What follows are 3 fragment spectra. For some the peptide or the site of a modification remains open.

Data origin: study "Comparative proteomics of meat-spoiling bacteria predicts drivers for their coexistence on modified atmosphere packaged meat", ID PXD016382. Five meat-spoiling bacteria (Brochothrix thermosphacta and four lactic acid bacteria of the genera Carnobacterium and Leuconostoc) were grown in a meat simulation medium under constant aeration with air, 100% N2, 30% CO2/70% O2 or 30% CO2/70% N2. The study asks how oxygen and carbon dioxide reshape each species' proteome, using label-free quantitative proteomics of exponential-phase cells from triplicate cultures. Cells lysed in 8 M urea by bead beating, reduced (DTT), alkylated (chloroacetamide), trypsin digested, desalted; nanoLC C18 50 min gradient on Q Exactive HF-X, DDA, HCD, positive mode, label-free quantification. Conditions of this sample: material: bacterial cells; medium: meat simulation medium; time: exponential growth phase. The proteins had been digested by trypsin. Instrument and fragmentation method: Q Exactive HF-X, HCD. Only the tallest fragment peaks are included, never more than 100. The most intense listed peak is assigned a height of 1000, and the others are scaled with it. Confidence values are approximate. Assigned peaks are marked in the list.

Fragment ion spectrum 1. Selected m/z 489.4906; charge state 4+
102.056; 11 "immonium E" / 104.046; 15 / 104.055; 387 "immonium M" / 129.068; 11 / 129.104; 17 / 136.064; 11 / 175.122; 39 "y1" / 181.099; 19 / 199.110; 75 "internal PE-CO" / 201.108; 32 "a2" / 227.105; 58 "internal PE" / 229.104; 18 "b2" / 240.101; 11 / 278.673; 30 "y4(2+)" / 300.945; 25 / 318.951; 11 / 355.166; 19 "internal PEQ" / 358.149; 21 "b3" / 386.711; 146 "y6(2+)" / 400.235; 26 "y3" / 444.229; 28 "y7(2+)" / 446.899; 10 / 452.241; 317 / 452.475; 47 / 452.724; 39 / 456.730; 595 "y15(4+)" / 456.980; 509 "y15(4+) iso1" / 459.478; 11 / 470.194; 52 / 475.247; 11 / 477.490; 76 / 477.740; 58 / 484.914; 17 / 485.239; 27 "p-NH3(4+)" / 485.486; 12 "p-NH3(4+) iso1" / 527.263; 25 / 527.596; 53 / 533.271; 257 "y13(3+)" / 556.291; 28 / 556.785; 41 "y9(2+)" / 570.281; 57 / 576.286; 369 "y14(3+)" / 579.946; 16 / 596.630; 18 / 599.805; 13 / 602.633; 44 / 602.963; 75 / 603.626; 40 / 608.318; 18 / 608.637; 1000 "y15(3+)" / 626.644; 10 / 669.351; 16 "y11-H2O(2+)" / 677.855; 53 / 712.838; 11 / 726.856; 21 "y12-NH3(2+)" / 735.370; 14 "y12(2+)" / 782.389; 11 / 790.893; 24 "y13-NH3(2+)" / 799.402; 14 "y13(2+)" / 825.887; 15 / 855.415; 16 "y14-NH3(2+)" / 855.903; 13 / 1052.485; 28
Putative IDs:
- MPEQNSRPQN(deam)SERPQR | uncertain
- MPEQN(deam)SRPQNSERPQR | uncertain
Localization is not certain.

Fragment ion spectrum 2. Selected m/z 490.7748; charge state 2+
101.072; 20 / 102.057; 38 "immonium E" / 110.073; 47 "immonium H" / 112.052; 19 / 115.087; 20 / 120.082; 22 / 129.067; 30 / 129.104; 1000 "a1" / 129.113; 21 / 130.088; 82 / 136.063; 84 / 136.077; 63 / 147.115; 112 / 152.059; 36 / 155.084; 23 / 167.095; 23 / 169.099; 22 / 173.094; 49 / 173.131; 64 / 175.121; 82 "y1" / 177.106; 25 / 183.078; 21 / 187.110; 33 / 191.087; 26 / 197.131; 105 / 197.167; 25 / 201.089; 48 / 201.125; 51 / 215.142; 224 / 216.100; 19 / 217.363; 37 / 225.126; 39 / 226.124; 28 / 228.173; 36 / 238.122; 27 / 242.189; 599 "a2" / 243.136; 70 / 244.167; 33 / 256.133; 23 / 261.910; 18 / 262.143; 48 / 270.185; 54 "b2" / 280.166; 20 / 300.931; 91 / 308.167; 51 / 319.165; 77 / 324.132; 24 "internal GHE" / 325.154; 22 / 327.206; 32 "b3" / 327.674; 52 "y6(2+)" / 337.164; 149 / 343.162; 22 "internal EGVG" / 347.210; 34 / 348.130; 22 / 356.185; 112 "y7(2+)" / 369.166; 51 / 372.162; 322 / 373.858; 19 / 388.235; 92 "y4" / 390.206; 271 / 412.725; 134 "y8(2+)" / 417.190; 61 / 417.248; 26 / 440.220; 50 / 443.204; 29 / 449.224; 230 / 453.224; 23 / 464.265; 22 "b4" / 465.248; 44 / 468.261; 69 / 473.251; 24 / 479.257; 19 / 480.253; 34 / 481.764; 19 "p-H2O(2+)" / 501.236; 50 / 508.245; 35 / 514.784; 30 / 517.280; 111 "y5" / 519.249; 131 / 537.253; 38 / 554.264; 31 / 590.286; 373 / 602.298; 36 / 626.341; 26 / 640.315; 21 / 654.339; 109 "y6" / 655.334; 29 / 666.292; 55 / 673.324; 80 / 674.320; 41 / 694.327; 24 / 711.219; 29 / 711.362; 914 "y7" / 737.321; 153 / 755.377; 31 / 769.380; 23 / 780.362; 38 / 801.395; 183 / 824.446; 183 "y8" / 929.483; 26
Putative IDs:
- (cam)-VIGHEGVGR | favoured

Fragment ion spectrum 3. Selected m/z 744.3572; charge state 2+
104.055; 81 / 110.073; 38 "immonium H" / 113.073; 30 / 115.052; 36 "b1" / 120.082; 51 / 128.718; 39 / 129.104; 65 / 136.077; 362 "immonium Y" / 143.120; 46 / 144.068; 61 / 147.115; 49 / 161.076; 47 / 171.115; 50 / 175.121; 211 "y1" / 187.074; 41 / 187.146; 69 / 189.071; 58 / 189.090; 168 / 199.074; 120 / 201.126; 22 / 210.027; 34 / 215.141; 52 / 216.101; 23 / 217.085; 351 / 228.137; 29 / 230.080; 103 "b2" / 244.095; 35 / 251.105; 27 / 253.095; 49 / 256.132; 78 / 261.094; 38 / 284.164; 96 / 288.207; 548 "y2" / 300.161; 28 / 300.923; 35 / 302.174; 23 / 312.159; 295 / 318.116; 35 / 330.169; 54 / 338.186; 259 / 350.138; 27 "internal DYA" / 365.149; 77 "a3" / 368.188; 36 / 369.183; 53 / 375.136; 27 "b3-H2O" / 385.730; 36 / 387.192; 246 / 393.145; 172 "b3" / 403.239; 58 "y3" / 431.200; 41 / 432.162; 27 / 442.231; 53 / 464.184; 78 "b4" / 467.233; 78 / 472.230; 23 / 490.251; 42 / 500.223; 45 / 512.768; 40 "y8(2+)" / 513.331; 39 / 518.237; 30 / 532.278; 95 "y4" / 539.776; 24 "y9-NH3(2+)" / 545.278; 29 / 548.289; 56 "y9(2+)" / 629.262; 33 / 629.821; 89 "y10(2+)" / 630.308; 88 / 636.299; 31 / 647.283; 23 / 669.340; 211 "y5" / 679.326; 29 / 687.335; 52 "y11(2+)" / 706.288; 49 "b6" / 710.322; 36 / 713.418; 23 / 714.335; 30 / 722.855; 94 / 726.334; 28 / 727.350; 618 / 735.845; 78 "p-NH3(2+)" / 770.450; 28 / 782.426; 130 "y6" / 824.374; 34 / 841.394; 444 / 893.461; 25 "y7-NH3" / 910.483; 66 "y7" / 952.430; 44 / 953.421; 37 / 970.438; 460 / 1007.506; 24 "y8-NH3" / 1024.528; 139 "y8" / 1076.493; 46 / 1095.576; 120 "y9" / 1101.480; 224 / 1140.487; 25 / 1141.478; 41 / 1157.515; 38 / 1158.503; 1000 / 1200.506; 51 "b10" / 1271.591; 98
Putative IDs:
- (carb)-ADYANQLHEDLR | favoured